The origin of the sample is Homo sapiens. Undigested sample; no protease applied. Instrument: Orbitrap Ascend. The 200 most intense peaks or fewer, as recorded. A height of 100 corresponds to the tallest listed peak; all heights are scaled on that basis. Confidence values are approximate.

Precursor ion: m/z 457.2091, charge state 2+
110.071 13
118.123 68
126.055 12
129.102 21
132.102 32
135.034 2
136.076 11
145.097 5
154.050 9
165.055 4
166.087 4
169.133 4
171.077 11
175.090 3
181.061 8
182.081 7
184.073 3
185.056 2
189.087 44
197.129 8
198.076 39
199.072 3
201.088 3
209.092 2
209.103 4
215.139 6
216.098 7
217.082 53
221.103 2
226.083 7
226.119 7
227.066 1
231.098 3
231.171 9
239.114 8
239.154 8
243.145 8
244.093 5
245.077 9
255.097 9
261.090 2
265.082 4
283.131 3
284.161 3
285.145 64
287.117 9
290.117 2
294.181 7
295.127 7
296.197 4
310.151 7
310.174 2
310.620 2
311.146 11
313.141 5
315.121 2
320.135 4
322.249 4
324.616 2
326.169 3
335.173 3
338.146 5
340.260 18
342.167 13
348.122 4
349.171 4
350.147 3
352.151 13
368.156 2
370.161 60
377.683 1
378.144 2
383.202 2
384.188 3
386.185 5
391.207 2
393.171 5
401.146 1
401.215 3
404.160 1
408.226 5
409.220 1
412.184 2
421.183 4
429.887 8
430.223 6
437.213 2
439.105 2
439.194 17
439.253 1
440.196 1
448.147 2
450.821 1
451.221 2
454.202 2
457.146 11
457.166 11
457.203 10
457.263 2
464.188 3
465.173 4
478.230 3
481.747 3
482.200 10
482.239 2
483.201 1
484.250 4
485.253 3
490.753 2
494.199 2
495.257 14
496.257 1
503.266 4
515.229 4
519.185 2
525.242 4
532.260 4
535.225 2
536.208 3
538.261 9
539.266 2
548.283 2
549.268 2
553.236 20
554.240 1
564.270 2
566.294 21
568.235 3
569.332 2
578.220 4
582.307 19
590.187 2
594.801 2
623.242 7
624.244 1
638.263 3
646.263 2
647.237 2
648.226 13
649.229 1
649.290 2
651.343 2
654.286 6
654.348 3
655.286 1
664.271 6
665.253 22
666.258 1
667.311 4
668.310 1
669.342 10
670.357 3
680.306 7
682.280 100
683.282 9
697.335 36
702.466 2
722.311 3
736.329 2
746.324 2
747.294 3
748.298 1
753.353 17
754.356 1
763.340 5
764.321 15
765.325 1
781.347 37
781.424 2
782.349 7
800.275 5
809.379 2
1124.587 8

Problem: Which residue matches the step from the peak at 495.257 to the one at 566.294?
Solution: Spacing 71.037 -> alanine (A), residue mass 71.037.

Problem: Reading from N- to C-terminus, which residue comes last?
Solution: The residue is phenylalanine (F).

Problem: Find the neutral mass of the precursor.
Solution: 912.404 Da, the result of (m/z minus 1.00728) times 2.

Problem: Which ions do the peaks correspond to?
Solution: 166.087 (y1+) | 189.087 (a2+) | 199.072 (b2-H2O+) | 217.082 (b2+) | 294.181 (y2+) | 348.122 (b3+) | 349.171 (y6++) | 401.146 (b4-H2O+) | 408.226 (y3+) | 478.230 (y4-NH3+) | 495.257 (y4+) | 496.257 (y4+ isotope) | 548.283 (y5-H2O+) | 549.268 (y5-NH3+) | 566.294 (y5+) | 680.306 (y6-NH3+) | 697.335 (y6+)

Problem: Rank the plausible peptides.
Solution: SEMASNKF, near certain

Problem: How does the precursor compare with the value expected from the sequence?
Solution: Against the calculated m/z of 457.2078, the error is +2.8 ppm.

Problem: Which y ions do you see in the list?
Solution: y1, y2, y3, y4, y5 and y6.

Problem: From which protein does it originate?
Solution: 3',5'-cyclic-AMP phosphodiesterase 4D (PDE4D, Q08499), residues 301 to 308 (not unique: other genes encoding it, 1).